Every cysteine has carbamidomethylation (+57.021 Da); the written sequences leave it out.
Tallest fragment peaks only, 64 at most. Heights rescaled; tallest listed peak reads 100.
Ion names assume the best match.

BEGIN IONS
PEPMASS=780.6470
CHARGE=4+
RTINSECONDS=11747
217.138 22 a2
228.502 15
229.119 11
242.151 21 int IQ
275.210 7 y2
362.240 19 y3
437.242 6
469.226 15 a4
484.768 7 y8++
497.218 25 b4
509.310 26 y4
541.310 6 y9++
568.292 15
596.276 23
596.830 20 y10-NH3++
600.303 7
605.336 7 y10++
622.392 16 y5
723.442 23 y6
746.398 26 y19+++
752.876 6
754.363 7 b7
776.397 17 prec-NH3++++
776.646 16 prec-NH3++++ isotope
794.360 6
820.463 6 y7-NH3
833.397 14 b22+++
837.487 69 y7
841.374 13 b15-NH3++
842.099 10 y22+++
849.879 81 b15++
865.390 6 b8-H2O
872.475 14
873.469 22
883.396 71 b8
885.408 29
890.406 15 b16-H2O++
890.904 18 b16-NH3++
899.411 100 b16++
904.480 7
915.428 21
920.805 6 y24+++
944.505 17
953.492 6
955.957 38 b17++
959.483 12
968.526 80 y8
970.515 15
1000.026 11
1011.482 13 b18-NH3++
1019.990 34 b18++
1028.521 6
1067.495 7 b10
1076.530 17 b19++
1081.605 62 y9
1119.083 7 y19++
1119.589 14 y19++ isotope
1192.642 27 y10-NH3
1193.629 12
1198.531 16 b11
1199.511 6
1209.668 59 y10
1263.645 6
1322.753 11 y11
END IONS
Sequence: LMDHVGTEPSMKEDQVIQLMNTIFSKK
Match probability: 99%
Other contenders: none close
Chemical formula: C135H223N35O43S3
Mass error: +2.8 ppm
Intensity explained: 80%
Taxon: Mus musculus
Order not fixed by the main ion series: L1-D3, G6-T7, P9-S10, K12-Q15

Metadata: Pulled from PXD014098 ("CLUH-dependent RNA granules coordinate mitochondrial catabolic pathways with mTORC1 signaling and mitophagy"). The material is from Mus musculus. The study asks how the mRNA-binding protein CLUH organises mitochondrial metabolism in liver cells in response to nutrients. Label-free proteomics compared primary hepatocytes from liver-specific Cluh knockout mice and wild-type littermates, under basal glucose-rich medium and after 2 h of HBSS starvation. The sample: material: primary hepatocytes; genotype: liver-specific Cluh knockout. Proteolysis: trypsin. For these measurements the instrument was Q Exactive and fragmentation was done by HCD.